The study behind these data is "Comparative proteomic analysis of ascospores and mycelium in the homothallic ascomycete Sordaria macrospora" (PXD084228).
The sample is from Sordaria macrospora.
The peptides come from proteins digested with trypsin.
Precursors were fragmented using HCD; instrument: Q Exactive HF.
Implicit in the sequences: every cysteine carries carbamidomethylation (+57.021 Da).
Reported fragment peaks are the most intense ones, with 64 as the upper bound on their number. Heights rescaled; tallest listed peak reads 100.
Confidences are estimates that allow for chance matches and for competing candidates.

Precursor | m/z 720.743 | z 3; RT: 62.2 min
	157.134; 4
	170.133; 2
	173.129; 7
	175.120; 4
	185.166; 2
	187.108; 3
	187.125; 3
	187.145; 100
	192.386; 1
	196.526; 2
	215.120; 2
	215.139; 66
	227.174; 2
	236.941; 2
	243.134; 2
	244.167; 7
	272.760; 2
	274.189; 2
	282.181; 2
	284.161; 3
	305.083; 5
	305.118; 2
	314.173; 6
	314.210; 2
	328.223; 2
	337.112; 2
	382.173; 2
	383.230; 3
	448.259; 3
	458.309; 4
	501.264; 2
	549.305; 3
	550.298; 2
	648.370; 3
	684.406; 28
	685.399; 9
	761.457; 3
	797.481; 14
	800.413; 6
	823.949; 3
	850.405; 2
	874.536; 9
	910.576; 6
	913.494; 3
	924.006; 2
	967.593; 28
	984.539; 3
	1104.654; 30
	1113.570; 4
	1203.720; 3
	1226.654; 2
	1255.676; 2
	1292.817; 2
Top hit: TLVSLSGPDSVHGIIPEALVR
Confidence: almost certain, 99%
Alternatives: nothing close
Modifications: none | Molecular formula: C96H162N26O30 | Calculated mass: 2159.1950 Da | Intensity explained: 71% | Bonds covered: 11 of 20 | Species: Sordaria macrospora | Precursor neutral mass: 2159.207 Da | Order not fixed by the main ion series: T1-L2, S4-L5, S6-S10, P16-E17, A18-L19
Fragment ions: 175.120 (y_1), 274.189 (y_2), 458.309 (y_4), 684.406 (y_6), 910.576 (y_8), 967.593 (y_9), 1104.654 (y_10), 1203.720 (y_11), 823.949 (y_16^2+), 924.006 (y_18^2+), 215.139 (b_2), 314.210 (b_3), 383.230 (b_4-18), 984.539 (b_20-18^2+), 187.145 (a_2), 187.108 (internal-VS), 227.174 (internal-II), 314.173 (internal-EAL)